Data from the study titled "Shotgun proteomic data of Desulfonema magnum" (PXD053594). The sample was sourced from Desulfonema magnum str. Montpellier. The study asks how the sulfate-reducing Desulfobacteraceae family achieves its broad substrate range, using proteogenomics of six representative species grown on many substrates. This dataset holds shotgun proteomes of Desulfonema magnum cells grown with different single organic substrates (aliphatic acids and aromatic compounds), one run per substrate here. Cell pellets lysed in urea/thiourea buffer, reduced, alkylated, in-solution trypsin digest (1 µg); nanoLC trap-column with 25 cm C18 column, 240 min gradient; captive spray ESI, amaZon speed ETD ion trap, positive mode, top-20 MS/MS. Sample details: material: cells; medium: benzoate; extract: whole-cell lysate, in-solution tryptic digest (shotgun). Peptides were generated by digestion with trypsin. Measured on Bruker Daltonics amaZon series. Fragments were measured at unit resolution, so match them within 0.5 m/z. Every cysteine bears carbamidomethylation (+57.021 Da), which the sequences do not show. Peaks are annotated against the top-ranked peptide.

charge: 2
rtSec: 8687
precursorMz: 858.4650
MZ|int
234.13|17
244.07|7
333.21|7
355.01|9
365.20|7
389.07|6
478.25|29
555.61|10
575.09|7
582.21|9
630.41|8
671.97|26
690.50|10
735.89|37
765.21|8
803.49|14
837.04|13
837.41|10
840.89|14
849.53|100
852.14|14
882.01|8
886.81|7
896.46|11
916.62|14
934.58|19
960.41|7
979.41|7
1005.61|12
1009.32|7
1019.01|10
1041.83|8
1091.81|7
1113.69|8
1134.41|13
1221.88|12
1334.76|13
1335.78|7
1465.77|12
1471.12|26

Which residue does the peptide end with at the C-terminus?
The residue is lysine (K).

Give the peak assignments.
y2 +SK = 234.13, y3 +V = 333.21, y6 +DEL = 690.50, y7 +L = 803.49, y8 +M = 934.58, y9 +A = 1005.61, y10 +E = 1134.41, y11 +S = 1221.88, y12 +L = 1334.76, b6 = 582.21, y8-H2O = 916.62, b4-NH3 = 365.20, b5-NH3 = 478.25, b9-NH3 = 896.46, b14-NH3 = 1465.77, a11 = 1113.69, p-H2O 2+ = 849.53, y12 M+1 = 1335.78

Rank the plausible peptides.
QPGVLSEAMLDELVSK (secure)

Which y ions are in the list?
y2, y3, y6, y7, y8, y9, y10, y11 and y12.

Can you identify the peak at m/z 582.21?
The peak at m/z 582.21 belongs to b6, i.e. the first 6 residues (QPGVLS), charge 1+.

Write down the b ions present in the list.
b6.